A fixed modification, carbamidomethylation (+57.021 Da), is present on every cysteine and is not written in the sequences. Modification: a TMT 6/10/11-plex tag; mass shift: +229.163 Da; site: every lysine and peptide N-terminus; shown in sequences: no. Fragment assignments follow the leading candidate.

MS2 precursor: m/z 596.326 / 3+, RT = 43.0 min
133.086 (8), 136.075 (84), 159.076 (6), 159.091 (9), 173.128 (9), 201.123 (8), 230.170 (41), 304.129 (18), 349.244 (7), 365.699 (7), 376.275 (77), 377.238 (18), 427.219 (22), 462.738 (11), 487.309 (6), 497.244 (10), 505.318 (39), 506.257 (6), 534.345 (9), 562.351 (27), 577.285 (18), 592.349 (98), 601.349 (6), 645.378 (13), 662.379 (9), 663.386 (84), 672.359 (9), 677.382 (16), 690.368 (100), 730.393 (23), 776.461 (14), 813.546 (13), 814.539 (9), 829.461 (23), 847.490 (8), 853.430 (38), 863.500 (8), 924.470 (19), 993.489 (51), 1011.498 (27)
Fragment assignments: 376.275 -> y1+ +K | 505.318 -> y2+ +E | 592.349 -> y3+ +S | 663.386 -> y4+ +A | 863.500 -> y6+ +SL | 577.285 -> b3+ +EMS | 690.368 -> b4+ +L | 853.430 -> b5+ +Y | 924.470 -> b6+ +A | 1011.498 -> b7+ +S | 487.309 -> y2-H2O+ | 645.378 -> y4-H2O+ | 672.359 -> b4-H2O+ | 993.489 -> b7-H2O+ | 159.076 -> int. AS | 173.128 -> int. SL-CO | 201.123 -> int. SL | 136.075 -> imm(Y) | 230.170 -> intact tag
Interpretation: EMSLYASLASEK
Confidence: firm, 99%
PTMs: only the fixed ones
Molecular formula: C73[13C]8H133N15[15N]2O25S
Theoretical neutral mass: 1785.9588 Da
Matched intensity: 73%
Cleavages seen: 9 of 11
Neutral mass: 1785.956 Da

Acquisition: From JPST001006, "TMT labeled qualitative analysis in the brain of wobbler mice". The sample under study is from Mus musculus. Brain proteins digested, TMT-labelled, pooled, high-pH reversed-phase fractionated; LC-MS/MS on Q Exactive. Sample details: material: brain; tmt mix: wobbler and wild type; fraction: 12. Digested with trypsin. Analysis was carried out on Q Exactive.